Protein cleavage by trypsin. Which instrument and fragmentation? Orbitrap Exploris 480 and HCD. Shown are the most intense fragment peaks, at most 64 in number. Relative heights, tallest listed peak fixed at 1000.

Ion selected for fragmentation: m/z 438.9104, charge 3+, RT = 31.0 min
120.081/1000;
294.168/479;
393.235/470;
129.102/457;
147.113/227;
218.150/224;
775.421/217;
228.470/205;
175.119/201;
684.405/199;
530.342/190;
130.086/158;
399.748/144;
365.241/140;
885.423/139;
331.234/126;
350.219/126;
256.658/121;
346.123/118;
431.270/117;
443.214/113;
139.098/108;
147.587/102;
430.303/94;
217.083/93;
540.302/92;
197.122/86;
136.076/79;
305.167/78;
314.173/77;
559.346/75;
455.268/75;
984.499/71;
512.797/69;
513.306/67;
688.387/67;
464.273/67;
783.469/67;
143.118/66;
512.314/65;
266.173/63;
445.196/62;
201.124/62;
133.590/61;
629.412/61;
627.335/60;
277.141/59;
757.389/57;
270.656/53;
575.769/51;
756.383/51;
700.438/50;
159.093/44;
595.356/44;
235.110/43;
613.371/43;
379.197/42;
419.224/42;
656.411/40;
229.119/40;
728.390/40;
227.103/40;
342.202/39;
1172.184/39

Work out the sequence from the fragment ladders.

The precursor, m/z 438.9104 with charge state 3+, has neutral mass 1313.709 Da.

Reading from the C-terminal end, the y series starts at water plus a proton (19.018):
y1 147.113: +128.095 = K
y2 218.150: +71.037 = A
y3 331.234: +113.084 = L/I
y4 430.303: +99.069 = V
y5 559.346: +129.043 = E
y6 688.387: +129.041 = E
y7 775.421: +87.034 = S
Beyond the last y ion, up to the whole peptide (MH+): 539.30 = residues not identified by this step

Reading from the N-terminal end, the b series starts at a proton (1.007):
b2 294.168: +293.161 = a gap, perhaps H + R
b3 393.235: +99.067 = V
b4 540.302: +147.067 = F
b5 627.335: +87.033 = S
b6 756.383: +129.048 = E
b7 885.423: +129.040 = E
b8 984.499: +99.076 = V
From the final b ion to the full peptide (MH+, water subtracted): 312.21 = a mass that would fit R + R

Reading, N- to C-terminus: {293.161}VFSEEVLAK (unresolved stretches are given as masses). Mass does not tell L from I, so L stands for either.

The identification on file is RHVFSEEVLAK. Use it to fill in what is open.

RH accounts for the 293.161 gap (calc. 293.160).
The peptide's calculated mass is 1313.709 Da.

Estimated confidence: 99%
Annotation: {"120.081": "imm. F", "129.102": "y1-H2O", "130.086": "y1-NH3", "147.113": "y1", "147.587": "b2²⁺", "197.122": "b3²⁺", "201.124": "y2-NH3", "217.083": "int(SE)", "218.150": "y2", "229.119": "int(EV)", "235.110": "int(FS)", "266.173": "a2", "270.656": "b4²⁺", "277.141": "b2-NH3", "294.168": "b2", "305.167": "b5-H2O²⁺", "314.173": "b5²⁺", "331.234": "y3", "342.202": "int(EVL)", "346.123": "int(SEE)", "365.241": "a3", "393.235": "b3", "430.303": "y4", "443.214": "b7²⁺", "445.196": "int(SEEV)", "540.302": "b4", "559.346": "y5", "627.335": "b5", "688.387": "y6", "728.390": "a6", "756.383": "b6", "775.421": "y7", "885.423": "b7", "984.499": "b8"}
Probably mixed in: IRELTAVVQKR [z=3] - y1 175.119, y3 431.270, y4 530.342, b5 613.371, y5 629.412, b6 684.405, b7 783.469